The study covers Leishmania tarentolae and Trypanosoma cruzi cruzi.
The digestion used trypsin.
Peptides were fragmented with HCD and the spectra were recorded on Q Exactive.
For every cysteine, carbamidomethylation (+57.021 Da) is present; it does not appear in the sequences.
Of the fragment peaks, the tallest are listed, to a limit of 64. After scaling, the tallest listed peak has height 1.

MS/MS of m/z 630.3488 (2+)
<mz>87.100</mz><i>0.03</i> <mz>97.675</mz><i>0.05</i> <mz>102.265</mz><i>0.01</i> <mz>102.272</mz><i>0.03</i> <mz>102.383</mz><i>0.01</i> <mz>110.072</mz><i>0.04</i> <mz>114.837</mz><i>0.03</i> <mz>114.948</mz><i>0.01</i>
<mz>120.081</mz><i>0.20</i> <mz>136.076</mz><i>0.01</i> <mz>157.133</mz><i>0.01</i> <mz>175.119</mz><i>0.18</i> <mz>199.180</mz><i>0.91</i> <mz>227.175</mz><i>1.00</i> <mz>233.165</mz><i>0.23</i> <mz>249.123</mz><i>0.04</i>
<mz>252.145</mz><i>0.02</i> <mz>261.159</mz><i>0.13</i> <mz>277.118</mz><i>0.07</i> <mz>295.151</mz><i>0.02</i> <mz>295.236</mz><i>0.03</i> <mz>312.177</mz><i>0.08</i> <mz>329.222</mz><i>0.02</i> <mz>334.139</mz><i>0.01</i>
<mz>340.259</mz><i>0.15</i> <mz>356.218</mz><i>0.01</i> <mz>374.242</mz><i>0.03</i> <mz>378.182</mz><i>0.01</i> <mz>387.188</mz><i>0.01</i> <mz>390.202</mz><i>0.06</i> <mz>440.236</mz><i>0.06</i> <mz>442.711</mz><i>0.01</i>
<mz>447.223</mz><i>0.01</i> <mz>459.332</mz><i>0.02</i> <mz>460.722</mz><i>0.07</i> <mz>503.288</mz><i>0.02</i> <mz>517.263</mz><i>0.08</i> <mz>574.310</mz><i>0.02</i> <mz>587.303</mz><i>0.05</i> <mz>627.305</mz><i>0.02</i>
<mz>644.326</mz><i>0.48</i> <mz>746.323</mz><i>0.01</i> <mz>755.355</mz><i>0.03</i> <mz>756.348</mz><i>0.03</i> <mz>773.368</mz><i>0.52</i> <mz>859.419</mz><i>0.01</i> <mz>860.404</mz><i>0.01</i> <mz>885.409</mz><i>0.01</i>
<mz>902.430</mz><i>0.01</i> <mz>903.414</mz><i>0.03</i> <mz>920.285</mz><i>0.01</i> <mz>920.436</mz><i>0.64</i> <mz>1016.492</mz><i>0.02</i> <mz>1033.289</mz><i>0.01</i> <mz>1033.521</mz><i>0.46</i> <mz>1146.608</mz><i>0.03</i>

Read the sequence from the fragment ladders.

With a charge of 2+, the precursor at m/z 630.3488 amounts to 1258.683 Da as a neutral molecule.

y ladder from the C-terminus, baseline water + proton = 19.018:
y1 175.119: +156.101 = R
y2 312.177: +137.058 = H
y3 440.236: +128.059 = Q
y4 587.303: +147.067 = F
y5 644.326: +57.023 = G
y6 773.368: +129.042 = E
y7 920.436: +147.068 = F
y8 1033.521: +113.085 = L/I
y9 1146.608: +113.087 = L/I
Delta mass, final y ion to intact peptide (MH+): 113.08 = L/I

Beginning at a proton (1.007), read the b ions from the N-terminus:
b2 227.175: +226.168 = a gap consistent with L/I + L/I
b3 340.259: +113.084 = L/I

The peptide in the match is LLLFEGFQHR, at 1258.682 Da by calculation. The mass differences alone cannot distinguish L from I.

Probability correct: 99%
Explained peaks: 110.072 is H immonium | 120.081 is F immonium | 175.119 is y1+ | 199.180 is a2+ | 227.175 is b2+ | 233.165 is int. LF-CO | 249.123 is int. FE-CO | 261.159 is int. LF | 277.118 is int. FE | 295.151 is y2-NH3+ | 312.177 is y2+ | 334.139 is int. FEG | 340.259 is b3+ | 374.242 is int. LLF | 378.182 is y6-H2O++ | 387.188 is y6++ | 390.202 is int. LFE | 440.236 is y3+ | 447.223 is int. LFEG | 460.722 is y7++ | 503.288 is int. LLFE | 517.263 is y8++ | 587.303 is y4+ | 627.305 is y5-NH3+ | 644.326 is y5+ | 755.355 is y6-H2O+ | 756.348 is y6-NH3+ | 773.368 is y6+ | 902.430 is y7-H2O+ | 903.414 is y7-NH3+ | 920.436 is y7+ | 1016.492 is y8-NH3+ | 1033.521 is y8+ | 1146.608 is y9+